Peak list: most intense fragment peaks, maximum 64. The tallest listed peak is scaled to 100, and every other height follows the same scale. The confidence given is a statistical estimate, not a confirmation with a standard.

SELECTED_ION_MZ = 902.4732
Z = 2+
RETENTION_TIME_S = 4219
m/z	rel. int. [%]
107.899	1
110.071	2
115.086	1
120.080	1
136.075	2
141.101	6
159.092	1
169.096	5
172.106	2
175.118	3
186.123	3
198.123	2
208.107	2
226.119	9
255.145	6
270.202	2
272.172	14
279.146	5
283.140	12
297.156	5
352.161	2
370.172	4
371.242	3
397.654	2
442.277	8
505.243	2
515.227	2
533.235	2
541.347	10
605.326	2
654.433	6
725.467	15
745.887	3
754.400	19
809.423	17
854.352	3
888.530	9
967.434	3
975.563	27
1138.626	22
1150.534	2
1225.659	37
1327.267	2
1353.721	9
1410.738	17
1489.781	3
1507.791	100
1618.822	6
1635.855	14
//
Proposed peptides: {"APQPGQSYSYAIVAVPR": "99%"}
Modified residues: none | Precursor error: +0.2 ppm | Cleavages seen: 15 of 16 | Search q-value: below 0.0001 | Measured neutral mass: 1802.932 Da | Order not fixed by the main ion series: A1-P2
Matched peaks:
1507.791,y14
1225.659,y11
975.563,y9
1138.626,y10
754.400,y14^2+
809.423,y15-H2O^2+
1410.738,y13
725.467,y7
1635.855,y15
272.172,y2
283.140,internal-QPG
541.347,y5
226.119,internal-PQ
888.530,y8
1353.721,y12
442.277,y4
654.433,y6
1618.822,y15-NH3
255.145,y2-NH3
141.101,a2
297.156,b3
169.096,b2
279.146,b3-H2O
370.172,internal-PGQS
371.242,y3
745.887,y14-NH3^2+
175.118,y1
1489.781,y14-H2O
533.235,internal-PGQSY
136.075,imm. Y
198.123,internal-PQ-CO

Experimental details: The sample material stems from Toxoplasma gondii ME49. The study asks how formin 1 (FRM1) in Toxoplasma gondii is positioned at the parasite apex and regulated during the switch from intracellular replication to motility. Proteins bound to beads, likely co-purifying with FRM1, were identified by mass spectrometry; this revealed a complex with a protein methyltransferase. Experimental condition: strain: ME49; extract: in-gel tryptic digest. The peptides result from digestion with trypsin. The instrument in this experiment was Orbitrap Eclipse.